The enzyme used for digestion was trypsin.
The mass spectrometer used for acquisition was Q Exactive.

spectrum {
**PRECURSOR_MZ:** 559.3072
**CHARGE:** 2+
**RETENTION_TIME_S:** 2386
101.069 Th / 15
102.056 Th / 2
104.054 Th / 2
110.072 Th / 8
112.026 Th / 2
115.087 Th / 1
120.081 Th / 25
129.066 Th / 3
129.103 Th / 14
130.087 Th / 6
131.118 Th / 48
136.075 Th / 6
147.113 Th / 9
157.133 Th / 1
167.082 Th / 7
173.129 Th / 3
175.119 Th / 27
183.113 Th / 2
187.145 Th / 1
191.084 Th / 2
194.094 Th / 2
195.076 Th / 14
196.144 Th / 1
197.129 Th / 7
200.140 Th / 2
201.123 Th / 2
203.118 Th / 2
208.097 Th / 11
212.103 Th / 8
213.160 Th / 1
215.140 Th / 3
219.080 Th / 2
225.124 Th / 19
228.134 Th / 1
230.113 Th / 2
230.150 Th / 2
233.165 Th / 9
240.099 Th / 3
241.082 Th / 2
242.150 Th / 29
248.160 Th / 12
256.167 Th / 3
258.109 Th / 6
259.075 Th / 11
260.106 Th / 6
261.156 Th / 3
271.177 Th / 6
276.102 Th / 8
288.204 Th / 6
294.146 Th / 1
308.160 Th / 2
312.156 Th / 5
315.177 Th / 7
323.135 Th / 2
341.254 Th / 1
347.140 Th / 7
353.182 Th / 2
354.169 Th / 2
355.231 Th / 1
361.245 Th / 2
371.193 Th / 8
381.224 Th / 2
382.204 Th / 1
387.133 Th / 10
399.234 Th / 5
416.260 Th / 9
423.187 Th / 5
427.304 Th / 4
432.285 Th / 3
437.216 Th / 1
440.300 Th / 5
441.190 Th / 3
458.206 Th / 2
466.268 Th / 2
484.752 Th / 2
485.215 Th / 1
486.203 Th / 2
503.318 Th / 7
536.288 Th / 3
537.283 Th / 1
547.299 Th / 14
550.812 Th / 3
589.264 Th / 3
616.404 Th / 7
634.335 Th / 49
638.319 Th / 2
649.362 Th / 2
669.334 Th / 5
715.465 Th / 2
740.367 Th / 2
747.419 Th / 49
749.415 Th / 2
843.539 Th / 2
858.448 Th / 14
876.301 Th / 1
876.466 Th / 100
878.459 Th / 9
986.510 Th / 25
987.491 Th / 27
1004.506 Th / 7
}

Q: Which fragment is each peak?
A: 175.119 is y_1 +R, 288.204 is y_2 +I, 416.260 is y_3 +Q, 547.299 is y_4 +M, 634.335 is y_5 +S, 747.419 is y_6 +L, 876.466 is y_7 +E, 242.150 is b_2 +LQ, 371.193 is b_3 +E, 271.177 is y_2-NH3, 399.234 is y_3-NH3, 858.448 is y_7-H2O, 986.510 is y_8-H2O, 987.491 is y_8-NH3, 225.124 is b_2-NH3, 353.182 is b_3-H2O, 354.169 is b_3-NH3, 466.268 is b_4-H2O, 173.129 is int(LS-CO), 183.113 is int(LS-H2O), 191.084 is int(SM-CO), 201.123 is int(LS), 219.080 is int(SM), 230.113 is int(QE-CO), 240.099 is int(QE-H2O), 258.109 is int(QE), 260.106 is int(MQ), 347.140 is int(SMQ), 101.069 is immonium Q, 102.056 is immonium E, 104.054 is immonium M

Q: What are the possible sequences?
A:
1) LQELSMQIR - 0.99

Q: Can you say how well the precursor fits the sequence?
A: The calculated m/z is 559.3053, so the error is +3.3 ppm.

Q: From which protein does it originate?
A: Uncharacterized protein (TPE_0668, S6A840, Treponema pedis), residues 469 to 477.

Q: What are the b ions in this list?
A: b2 and b3.

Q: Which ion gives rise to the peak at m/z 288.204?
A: At m/z 288.204: y_2, corresponding to the last 2 residues (IR), charge 1+.